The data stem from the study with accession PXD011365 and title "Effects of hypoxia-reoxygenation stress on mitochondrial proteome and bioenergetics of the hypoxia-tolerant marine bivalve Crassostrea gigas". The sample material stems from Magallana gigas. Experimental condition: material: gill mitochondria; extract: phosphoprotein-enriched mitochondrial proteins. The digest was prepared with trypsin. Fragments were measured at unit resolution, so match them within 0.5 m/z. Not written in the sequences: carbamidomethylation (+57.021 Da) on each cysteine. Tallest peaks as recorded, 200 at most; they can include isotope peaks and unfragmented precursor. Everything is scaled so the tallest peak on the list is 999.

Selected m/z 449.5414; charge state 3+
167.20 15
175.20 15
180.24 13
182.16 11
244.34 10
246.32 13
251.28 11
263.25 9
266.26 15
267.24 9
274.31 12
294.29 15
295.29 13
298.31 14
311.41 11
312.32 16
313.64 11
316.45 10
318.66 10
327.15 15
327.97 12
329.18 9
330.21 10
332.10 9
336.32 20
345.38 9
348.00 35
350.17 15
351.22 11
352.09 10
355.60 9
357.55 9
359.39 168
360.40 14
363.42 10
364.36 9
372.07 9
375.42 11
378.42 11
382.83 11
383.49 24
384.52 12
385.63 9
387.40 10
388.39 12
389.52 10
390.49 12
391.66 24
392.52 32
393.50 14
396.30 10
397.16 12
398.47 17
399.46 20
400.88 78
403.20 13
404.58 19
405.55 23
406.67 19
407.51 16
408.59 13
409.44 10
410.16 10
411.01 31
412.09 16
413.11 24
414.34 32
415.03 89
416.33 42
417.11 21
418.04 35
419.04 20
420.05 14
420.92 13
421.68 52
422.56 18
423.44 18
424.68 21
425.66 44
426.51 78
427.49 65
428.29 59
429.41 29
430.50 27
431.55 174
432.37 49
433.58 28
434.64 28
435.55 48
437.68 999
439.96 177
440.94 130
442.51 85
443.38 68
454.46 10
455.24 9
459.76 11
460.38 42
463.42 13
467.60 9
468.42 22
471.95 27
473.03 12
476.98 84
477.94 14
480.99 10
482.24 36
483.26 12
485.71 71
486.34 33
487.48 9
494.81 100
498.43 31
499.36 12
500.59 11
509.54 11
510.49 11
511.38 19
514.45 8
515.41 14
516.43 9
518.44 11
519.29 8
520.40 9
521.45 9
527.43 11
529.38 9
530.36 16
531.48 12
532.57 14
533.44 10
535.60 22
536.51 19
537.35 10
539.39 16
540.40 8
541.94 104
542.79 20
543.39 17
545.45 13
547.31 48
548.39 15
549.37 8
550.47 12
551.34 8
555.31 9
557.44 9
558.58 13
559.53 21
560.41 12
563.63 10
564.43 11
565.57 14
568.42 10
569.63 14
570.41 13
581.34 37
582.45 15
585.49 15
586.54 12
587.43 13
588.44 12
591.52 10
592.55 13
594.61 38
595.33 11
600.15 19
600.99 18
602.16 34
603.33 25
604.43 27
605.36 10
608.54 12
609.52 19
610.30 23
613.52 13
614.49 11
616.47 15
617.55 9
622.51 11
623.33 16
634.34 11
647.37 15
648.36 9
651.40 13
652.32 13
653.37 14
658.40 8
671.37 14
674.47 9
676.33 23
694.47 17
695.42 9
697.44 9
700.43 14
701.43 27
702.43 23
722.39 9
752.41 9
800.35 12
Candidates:
* SGNHFQESTPSR (0.99)
Mass error: +0.9 ppm
Matched intensity: 9%
Cleavages seen: 4 of 11
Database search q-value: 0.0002
Order not shown by the fragments: S1-Q6, P10-R12
Fragment annotation: y3 = 359.39, y3 iso1 = 360.40, y4-H2O = 442.51, y4 = 460.38, b9^2 = 494.81, y5 = 547.31, y5 iso1 = 548.39, y6 = 676.33